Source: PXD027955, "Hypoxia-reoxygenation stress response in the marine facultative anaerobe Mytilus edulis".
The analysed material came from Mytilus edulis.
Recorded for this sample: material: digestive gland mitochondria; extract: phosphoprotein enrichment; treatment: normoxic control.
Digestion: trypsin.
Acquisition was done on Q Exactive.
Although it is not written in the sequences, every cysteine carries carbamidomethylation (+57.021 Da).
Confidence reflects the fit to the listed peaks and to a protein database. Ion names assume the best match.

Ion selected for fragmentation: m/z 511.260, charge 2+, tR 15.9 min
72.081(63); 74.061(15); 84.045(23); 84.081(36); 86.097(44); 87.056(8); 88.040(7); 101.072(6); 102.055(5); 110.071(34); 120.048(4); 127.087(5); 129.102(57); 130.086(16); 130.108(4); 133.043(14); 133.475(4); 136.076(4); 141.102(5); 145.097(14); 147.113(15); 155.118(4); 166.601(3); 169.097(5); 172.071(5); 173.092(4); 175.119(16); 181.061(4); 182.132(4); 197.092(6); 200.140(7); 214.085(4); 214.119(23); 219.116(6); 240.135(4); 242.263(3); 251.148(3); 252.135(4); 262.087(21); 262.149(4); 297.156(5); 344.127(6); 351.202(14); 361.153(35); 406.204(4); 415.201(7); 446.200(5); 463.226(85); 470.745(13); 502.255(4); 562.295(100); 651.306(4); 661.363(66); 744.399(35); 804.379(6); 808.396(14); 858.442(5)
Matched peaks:
- 72.081: imm(V)
- 87.056: imm(N)
- 175.119: y_1
- 197.092: b_2-NH3
- 214.119: b_2
- 262.087: int. NM[+15.9949]
- 262.149: y_2
- 297.156: b_3-CH4SO
- 344.127: b_3-NH3
- 361.153: b_3
- 406.204: y_4
- 446.200: y_5-NH3
- 463.226: y_5
- 502.255: parent-H2O++
- 562.295: y_6
- 661.363: y_7
- 744.399: y_8-CH4SO
- 808.396: y_8
- 858.442: y_9-CH4SO
Leading candidate: VNM[+15.9949]VVGGSSR
Posterior probability: 99%
Elemental formula: C40H72N14O15S
Calculated mass: 1020.5022 Da
Share of listed intensity explained: 55%
Bonds covered: 7 of 9
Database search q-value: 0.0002
Protein's organism: Mytilus edulis
Measured neutral mass: 1020.505 Da